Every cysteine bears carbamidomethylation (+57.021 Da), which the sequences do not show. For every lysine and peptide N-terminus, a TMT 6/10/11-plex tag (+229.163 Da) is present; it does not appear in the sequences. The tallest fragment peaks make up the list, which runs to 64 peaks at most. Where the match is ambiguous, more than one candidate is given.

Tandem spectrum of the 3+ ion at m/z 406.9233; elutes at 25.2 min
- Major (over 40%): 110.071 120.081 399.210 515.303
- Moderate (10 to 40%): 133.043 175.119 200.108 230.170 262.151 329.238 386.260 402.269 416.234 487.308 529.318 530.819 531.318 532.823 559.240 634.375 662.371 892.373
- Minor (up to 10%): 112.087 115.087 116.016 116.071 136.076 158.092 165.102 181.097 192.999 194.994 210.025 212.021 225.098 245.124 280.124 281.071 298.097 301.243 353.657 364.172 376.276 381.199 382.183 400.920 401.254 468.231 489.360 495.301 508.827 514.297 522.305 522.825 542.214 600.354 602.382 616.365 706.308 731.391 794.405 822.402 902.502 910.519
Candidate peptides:
* ADLASKR (highly likely)
Modifications: only the fixed ones | Elemental formula: C47[13C]8H97N13[15N]2O15 | Theoretical neutral mass: 1217.7498 Da | Mass error: -1.4 ppm | Intensity explained: 19% | Bonds covered: 4 of 6 | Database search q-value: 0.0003 | From protein: Ras-related protein Rab-5C (Rab5c, P35278) | Protein's organism: Mus musculus | Measured neutral mass: 1217.748 Da
Annotated peaks:
175.119 y1
402.269 y5^2
230.170 whole tag
416.234 b2
529.318 b3
602.382 y3-17
158.092 y1-17
112.087 imm. R-17
600.354 b4
401.254 prec-18^3 M+1
400.920 prec-18^3
522.825 b6^2
Likely interfering peptide: VGEFCHSR (3+), giving y2 262.151, b2 386.260, y3 399.210, b3 515.303, y4 559.240, b4 662.371, y5 706.308, b5 822.402, y7 892.373

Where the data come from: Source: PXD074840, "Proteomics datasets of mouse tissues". organism=Mus musculus. Sample conditions: strain: C57BL/6N; sex: male and female mixed in TMT set. Proteins were proteolysed with trypsin. MS instrument: Orbitrap Exploris 240 | fragmentation: HCD.